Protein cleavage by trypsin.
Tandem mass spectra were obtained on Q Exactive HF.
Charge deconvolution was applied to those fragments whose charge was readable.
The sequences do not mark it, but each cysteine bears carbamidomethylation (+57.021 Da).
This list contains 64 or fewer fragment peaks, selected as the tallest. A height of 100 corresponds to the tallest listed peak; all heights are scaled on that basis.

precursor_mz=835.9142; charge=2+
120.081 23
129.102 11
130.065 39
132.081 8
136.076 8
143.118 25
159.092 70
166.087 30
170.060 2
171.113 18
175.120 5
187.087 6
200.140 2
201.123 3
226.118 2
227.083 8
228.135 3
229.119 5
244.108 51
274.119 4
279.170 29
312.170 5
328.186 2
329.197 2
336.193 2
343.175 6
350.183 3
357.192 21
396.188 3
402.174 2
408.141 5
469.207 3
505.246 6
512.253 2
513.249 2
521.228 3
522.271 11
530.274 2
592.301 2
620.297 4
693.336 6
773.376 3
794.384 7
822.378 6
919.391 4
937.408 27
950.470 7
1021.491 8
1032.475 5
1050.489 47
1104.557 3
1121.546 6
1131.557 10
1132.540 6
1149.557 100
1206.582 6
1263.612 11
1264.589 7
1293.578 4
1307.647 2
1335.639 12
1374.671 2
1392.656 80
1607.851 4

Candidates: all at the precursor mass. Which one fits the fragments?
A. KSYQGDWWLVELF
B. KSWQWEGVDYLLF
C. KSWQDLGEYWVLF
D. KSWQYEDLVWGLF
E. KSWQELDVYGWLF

D (KSWQYEDLVWGLF).

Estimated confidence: very strong
Peak annotations:
m/z 120.08: immonium F
m/z 136.08: immonium Y
m/z 143.12: internal GL-CO
m/z 159.09: immonium W
m/z 166.09: y1
m/z 171.11: internal GL
m/z 201.12: internal DL-CO
m/z 229.12: internal DL
m/z 244.11: internal WG
m/z 274.12: internal SW
m/z 279.17: y2
m/z 328.19: internal DLV
m/z 336.19: y3
m/z 343.18: internal VWG
m/z 357.19: internal WGL
m/z 408.14: internal YED
m/z 469.21: b7^2
m/z 513.25: b4-NH3
m/z 521.23: internal YEDL
m/z 522.27: y4
m/z 530.27: b4
m/z 693.34: b5
m/z 794.38: a6
m/z 822.38: b6
m/z 919.39: b7-H2O
m/z 937.41: b7
m/z 1032.48: b8-H2O
m/z 1050.49: b8
m/z 1131.56: b9-H2O
m/z 1132.54: b9-NH3
m/z 1149.56: b9
m/z 1307.65: a10
m/z 1335.64: b10
m/z 1392.66: b11